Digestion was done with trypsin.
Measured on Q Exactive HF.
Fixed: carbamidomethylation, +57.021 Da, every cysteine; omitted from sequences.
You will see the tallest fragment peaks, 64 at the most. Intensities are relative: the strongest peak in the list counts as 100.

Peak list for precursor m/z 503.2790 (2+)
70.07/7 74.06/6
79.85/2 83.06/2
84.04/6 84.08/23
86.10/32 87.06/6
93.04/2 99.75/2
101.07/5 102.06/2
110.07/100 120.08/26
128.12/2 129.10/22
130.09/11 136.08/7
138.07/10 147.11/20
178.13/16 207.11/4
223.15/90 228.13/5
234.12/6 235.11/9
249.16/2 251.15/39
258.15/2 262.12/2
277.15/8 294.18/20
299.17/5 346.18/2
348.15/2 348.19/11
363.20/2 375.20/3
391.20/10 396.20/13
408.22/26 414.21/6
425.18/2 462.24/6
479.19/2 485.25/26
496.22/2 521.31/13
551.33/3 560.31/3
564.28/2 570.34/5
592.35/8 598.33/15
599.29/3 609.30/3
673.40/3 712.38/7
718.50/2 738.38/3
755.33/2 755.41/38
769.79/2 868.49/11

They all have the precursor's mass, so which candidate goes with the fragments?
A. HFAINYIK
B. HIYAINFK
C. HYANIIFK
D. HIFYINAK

Which one? B, HIYAINFK. Matched b and y fragment ions: 2 for A, 12 for B, 5 for C and 4 for D.

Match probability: 0.99
Fragment ions:
imm H: 110.07
a2: 223.15
b2: 251.15
y6: 755.41
imm L/I: 86.10
y3: 408.22
b4: 485.25
imm F: 120.08
imm K-NH3: 84.08
y1-H2O: 129.10
y1: 147.11
y2: 294.18
b5: 598.33
b3-H2O: 396.20
y4: 521.31
y1-NH3: 130.09
y7: 868.49
internal IYA: 348.19
y3-NH3: 391.20
internal YA: 235.11
y5: 592.35
y2-NH3: 277.15
imm Y: 136.08
b6: 712.38
imm N: 87.06
b3: 414.21
b4-H2O++: 234.12
internal YAIN: 462.24
internal AIN: 299.17
internal IN: 228.13
a5: 570.34
internal YA-CO: 207.11
internal INF: 375.20
y6-NH3: 738.38
internal NF: 262.12